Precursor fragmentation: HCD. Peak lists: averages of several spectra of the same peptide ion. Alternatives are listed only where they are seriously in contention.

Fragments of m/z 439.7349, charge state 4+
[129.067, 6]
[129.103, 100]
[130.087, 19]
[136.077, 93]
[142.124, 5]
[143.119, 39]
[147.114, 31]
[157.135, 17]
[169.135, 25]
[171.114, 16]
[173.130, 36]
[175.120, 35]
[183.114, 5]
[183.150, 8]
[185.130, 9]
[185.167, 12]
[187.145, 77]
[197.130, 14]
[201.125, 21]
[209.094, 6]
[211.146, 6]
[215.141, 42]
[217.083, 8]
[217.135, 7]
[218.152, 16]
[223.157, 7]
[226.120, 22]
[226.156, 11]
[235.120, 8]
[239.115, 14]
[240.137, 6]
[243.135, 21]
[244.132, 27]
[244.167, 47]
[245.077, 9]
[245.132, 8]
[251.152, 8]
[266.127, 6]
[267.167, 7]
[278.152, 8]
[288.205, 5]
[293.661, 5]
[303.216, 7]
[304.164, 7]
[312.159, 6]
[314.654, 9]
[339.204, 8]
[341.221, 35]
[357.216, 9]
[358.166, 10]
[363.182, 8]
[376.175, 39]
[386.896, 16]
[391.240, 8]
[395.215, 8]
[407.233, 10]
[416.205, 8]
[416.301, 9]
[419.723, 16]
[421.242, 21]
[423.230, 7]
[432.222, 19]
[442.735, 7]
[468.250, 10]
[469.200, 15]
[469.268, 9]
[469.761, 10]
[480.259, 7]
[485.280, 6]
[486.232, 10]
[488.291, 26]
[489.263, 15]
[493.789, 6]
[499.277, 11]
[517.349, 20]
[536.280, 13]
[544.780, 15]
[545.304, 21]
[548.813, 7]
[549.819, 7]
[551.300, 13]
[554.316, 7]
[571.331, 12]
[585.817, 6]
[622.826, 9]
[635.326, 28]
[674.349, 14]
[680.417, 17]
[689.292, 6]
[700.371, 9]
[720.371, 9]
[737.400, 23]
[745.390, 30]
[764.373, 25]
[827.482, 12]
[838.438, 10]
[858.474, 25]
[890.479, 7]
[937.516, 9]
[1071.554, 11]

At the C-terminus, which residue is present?
Residue: arginine (R).

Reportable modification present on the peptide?
Nope.

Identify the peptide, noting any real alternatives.
THHIPVDEFYTLKR, probability 99%

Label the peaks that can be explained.
immonium Y: 136.077
b3: 376.175
y1: 175.120
y4: 517.349
y5: 680.417
b4: 489.263
b2: 239.115
y8++: 536.280
y6: 827.482
y8: 1071.554
b3-H2O: 358.166
y7-H2O++: 469.761
y3: 416.301
b4++: 245.132
y2: 303.216
y10+++: 423.230
internal PVD: 312.159
y9++: 585.817
b5++: 293.661

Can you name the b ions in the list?
b2, b3, b4 and b5.

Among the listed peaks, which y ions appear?
y1, y2, y3, y4, y5, y6, y8, y9 and y10.

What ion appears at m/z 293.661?
m/z 293.661 is identified as b5++, representing the first 5 residues (THHIP), charge 2+.